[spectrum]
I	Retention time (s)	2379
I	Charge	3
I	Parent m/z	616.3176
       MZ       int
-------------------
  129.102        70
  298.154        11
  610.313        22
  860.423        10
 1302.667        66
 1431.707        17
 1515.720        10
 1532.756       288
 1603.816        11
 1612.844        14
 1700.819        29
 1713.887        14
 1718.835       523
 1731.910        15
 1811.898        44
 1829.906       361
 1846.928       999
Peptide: KWTEYRVWVRAHTD
ID confidence: probable
Molecular formula: C85H123N25O22 | Calculated mass: 1845.9275 Da | Bonds covered: 6 of 13 | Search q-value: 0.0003 | Protein match: Receptor-type tyrosine-protein phosphatase F (PTPRF, A7MBJ4) | Location: 676-689
Fragment assignments: 1302.667 is y10, 1431.707 is y11 +E, 1532.756 is y12 +T, 1718.835 is y13 +W, 1612.844 is b12, 1713.887 is b13 +T, 1515.720 is y12-NH3, 1700.819 is y13-H2O, 298.154 is b2-NH3, 610.313 is prec-H2O³⁺, 1846.928 is prec

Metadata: Sampled organism(s): Bos taurus. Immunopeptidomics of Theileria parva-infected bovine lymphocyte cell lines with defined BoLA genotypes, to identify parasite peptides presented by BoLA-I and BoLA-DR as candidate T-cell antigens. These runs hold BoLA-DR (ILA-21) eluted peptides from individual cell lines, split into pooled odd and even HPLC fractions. The peptides were measured without protease digestion.